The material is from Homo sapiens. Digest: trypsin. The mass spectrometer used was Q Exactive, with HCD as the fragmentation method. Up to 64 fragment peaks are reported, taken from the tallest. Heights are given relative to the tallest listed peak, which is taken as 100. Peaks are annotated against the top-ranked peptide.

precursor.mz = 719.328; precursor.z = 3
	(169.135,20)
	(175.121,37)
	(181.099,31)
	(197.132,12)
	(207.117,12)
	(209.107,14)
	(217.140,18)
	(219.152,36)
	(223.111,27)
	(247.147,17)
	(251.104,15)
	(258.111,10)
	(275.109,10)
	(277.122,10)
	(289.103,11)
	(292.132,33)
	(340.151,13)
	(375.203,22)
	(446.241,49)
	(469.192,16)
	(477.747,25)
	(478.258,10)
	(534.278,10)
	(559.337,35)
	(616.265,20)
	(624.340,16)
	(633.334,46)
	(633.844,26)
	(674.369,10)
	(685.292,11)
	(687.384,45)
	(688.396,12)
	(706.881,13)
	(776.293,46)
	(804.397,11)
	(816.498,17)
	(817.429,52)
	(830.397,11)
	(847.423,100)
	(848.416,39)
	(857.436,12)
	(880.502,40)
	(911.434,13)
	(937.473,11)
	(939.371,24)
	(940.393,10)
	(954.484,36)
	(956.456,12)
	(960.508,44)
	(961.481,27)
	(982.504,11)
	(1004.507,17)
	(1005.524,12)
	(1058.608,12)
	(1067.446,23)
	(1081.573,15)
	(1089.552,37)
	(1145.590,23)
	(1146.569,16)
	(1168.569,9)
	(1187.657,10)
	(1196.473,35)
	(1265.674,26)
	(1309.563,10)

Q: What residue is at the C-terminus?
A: Arginine (R)

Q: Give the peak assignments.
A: {"175.121": "y1 +R", "375.203": "y3 +AE", "446.241": "y4 +A", "559.337": "y5 +L", "687.384": "y6 +Q", "847.423": "y7 +C[+57.0215]", "960.508": "y8 +L", "1089.552": "y9 +E", "209.107": "b2 +AH", "340.151": "b3 +M", "469.192": "b4 +E", "616.265": "b5 +F", "776.293": "b6 +C[+57.0215]", "939.371": "b7 +Y", "1196.473": "b9 +QE", "1309.563": "b10 +L", "830.397": "y7-NH3"}

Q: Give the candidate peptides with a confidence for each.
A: AHMEFC[+57.0215]YQELC[+57.0215]QLAAER (very strong)

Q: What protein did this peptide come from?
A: Spectrin beta chain, non-erythrocytic 1 (SPTBN1, Q01082), residues 614 to 630.

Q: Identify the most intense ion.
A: The peak at m/z 847.423 comes from y7, that is, the last 7 residues (CQLAAER), charge 1+.

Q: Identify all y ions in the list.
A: y1, y3, y4, y5, y6, y7, y8 and y9.

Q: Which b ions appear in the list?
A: b2, b3, b4, b5, b6, b7, b9 and b10.